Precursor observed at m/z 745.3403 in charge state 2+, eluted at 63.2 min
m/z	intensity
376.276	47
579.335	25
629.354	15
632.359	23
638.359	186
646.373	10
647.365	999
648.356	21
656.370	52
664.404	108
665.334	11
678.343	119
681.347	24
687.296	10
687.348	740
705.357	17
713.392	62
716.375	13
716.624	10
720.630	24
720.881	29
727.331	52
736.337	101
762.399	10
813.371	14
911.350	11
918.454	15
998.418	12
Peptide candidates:
  [+229.1629]-TTFS[+79.9663]NSS[+79.9663]K[+229.1629] [0.50]
  [+229.1629]-TTFS[+79.9663]NS[+79.9663]SK[+229.1629] [0.35]
Protein: Putative histone-lysine N-methyltransferase 1 (SET1, C6KTD2); Location: 307-314; Observed mass: 1488.666 Da
Assignments for the leading candidate:
736.337,precursor-H2O²⁺
727.331,y(4)-NH3
376.276,y(1)
579.335,b(3)
648.356,b(4)-H3PO4
813.371,y(5)-H3PO4
911.350,y(5)
646.373,y(4)-H3PO4
762.399,b(5)-H3PO4

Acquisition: Origin (species): Plasmodium falciparum 3D7. Conditions of this sample: strain: 3D7 DiCre PP7-HA:loxP; material: schizonts (saponin-lysed parasite pellet); medium: RPMI 1640 with Albumax II in human erythrocytes; extract: SMOAC phosphopeptide enrichment, basic reversed-phase fractionation; tmt channels: vehicle (DMSO) vs rapamycin-induced PP7 disruption, 5 each; fraction: fraction 4. The enzyme used for digestion was trypsin. MS instrument: Orbitrap Eclipse | fragmentation: CID.